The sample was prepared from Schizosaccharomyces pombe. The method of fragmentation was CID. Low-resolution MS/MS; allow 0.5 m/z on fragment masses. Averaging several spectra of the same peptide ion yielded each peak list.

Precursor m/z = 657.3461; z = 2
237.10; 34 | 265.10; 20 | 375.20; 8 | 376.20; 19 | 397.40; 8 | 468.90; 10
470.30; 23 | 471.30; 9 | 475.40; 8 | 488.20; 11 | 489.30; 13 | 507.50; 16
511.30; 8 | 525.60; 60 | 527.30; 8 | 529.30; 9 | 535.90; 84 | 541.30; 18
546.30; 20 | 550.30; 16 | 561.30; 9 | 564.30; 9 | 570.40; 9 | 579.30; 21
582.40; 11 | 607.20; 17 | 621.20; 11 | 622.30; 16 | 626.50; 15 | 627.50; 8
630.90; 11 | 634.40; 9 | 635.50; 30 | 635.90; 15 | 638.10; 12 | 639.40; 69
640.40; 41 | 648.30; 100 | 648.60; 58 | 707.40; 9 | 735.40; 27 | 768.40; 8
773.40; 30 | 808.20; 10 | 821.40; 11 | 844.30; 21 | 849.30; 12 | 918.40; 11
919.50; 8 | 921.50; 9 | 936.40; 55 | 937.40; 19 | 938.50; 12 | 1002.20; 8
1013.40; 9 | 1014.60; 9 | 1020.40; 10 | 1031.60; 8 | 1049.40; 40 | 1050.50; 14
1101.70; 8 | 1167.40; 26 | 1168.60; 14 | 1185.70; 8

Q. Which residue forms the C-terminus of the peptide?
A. That is lysine (K).

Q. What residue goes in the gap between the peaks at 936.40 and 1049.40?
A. The distance between the peaks is 113.00, which fits the residue mass of leucine or isoleucine (L/I), 113.08.

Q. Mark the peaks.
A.
849.30,y7
936.40,y8
468.90,y8^2+
1049.40,y9
525.60,y9^2+
265.10,b2
1020.40,b9
1031.60,y9-18
237.10,a2
707.40,a6
561.30,b5-18 or y5-18
579.30,y5 or b5
735.40,y6 or b6
648.30,parent-18^2+
937.40,y8 isotope
1050.50,y9 isotope

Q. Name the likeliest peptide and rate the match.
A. TYLSNRPTSFK
Estimated probability: 0.99

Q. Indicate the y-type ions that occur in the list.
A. y7, y8 and y9.

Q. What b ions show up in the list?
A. b2 and b9.